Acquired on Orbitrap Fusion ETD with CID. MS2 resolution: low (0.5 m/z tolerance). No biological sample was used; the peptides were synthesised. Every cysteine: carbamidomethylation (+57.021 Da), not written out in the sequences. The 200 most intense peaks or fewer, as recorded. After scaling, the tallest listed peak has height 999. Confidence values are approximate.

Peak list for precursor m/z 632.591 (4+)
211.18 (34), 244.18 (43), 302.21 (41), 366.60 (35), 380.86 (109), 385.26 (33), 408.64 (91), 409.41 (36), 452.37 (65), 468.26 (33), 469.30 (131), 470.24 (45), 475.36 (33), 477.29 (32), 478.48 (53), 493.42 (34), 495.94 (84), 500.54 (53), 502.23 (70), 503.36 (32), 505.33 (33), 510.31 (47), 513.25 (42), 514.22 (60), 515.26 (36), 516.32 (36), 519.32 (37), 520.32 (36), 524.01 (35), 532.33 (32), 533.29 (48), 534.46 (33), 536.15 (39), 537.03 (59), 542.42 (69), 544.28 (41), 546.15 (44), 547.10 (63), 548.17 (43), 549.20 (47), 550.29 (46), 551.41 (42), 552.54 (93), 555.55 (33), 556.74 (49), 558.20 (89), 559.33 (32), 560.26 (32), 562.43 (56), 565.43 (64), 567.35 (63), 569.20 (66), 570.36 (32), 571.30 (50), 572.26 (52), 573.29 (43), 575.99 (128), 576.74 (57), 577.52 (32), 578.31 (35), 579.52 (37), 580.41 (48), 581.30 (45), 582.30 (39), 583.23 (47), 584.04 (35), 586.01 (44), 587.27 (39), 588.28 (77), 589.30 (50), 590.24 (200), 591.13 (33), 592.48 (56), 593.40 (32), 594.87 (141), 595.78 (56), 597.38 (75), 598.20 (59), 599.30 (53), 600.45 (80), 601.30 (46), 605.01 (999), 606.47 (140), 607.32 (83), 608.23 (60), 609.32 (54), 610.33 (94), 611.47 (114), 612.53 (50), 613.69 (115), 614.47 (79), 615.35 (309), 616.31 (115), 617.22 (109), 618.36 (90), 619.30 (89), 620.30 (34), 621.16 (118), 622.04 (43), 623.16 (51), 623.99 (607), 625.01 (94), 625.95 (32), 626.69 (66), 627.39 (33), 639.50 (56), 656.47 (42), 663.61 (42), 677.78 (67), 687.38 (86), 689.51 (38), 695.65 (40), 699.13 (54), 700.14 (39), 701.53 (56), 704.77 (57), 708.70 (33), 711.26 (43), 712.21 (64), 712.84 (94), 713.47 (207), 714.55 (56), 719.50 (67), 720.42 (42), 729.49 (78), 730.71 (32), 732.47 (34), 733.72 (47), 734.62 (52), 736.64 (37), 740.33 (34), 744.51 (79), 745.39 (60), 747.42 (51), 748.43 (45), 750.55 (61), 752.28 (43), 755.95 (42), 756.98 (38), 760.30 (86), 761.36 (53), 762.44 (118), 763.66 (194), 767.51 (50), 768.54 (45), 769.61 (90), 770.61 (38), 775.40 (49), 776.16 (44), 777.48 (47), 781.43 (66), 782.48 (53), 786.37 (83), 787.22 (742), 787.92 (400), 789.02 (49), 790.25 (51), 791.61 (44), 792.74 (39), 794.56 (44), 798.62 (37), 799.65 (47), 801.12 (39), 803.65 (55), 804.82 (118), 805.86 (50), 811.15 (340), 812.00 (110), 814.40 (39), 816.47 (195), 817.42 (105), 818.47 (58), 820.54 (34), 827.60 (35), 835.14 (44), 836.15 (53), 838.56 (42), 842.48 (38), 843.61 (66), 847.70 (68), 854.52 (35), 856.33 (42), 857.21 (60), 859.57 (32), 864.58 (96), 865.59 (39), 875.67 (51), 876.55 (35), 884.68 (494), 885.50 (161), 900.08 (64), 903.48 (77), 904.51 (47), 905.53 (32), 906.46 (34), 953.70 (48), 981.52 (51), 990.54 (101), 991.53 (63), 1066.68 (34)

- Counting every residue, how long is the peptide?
  Residues: 24.

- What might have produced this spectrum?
  PAAGVNIHPVASYFLSSPLHPQPK
Posterior probability: 0.99

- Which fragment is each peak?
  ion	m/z
y16^2	884.68
y23^3	811.15
y16^3	590.24
y7	816.47
y21^3	763.66
y5	606.47
y4	469.30
b8^2	380.86
y7 iso1	817.42
y9	990.54
b14^2	712.84
y10^2	552.54
b15^2	769.61
b8	760.30
b20^3	687.38
y9^2	495.94
y14^2	786.37
y8	903.48
y9 iso1	991.53
b8 iso1	761.36
b6	510.31
y8 iso1	904.51
y4 iso1	470.24
y2	244.18

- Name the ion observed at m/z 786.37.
  It is y14^2 at m/z 786.37: the last 14 residues (ASYFLSSPLHPQPK), charge 2+.

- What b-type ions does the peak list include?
  b6, b8, b14, b15 and b20.